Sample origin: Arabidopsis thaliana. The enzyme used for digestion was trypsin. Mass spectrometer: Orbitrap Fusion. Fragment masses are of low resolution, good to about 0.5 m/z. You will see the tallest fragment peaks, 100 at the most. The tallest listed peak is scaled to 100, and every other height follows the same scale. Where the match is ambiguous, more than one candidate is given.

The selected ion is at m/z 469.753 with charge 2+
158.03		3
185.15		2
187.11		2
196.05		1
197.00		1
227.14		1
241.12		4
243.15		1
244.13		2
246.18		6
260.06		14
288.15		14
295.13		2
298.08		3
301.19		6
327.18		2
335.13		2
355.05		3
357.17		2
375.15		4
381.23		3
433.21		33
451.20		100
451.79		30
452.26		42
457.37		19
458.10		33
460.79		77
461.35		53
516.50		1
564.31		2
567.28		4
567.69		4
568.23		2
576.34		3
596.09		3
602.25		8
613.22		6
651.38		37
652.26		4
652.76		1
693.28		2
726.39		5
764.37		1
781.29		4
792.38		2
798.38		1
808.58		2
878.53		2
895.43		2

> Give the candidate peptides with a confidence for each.
(+26.02)-NFYIEVK
Confidence: probable, 90%

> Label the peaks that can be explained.
b(3)	451.20
prec-H2O++	460.79
y(5)	651.38
b(3)-H2O	433.21
b(2)	288.15
a(2)	260.06
y(2)	246.18
y(5) 13C	652.26
y(3)	375.15
b(4)	564.31
b(5)	693.28
y(3)-H2O	357.17
b(6)	792.38

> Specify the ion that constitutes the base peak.
The ion observed at m/z 451.20 is b(3). It represents the first 3 residues (NFY), charge 1+.

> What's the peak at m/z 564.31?
For m/z 564.31, the assignment is b(4): the first 4 residues (NFYI), charge 1+.